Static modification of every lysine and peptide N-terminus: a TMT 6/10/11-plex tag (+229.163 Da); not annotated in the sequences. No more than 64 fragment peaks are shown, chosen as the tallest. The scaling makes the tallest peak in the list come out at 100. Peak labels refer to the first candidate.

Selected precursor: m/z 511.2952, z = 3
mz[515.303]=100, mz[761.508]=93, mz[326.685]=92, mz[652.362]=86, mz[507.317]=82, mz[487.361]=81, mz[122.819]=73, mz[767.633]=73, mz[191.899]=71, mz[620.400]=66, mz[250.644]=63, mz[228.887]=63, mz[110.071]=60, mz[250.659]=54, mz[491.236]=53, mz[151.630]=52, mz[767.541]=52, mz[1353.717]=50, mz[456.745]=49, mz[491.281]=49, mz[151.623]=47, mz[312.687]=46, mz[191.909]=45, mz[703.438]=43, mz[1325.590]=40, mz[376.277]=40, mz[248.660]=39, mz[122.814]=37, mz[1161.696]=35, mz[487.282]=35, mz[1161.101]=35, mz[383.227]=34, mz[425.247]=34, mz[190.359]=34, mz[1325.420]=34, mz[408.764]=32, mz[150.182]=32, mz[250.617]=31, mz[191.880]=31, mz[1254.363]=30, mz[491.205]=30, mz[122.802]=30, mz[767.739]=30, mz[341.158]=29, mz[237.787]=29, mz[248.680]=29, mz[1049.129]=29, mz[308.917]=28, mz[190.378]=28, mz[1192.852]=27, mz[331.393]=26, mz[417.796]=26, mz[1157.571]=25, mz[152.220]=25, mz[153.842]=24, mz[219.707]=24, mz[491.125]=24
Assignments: y1 (376.277), y2 (507.317), y3 (620.400), b3 (515.303), b4 (652.362), b4^2+ (326.685), b5^2+ (383.227), b6^2+ (456.745), y4-CH4SO (703.438), imm H (110.071)
Plausible peptides:
* IGDHIM[+15.9949]IMK (99%)
Molecular formula: C62[13C]8H120N14[15N]2O17S2
Monoisotopic mass: 1530.8668 Da
Backbone bonds with an ion: 6 of 8
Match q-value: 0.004
Measured neutral mass: 1530.864 Da
Stretches of unproven order: I1-D3

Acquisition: The sample was obtained from Lacticaseibacillus rhamnosus. The sample: strain: BS-Pro-8 (KCTC 15876BP); material: bacterial vesicles (extracellular vesicles and cell-derived vesicles, pooled); method: TMT 6-plex, nano-LC C18, Orbitrap Exploris 480; tmt channels: extracellular vesicles and cell-derived vesicles. Digest: trypsin. These are HCD spectra.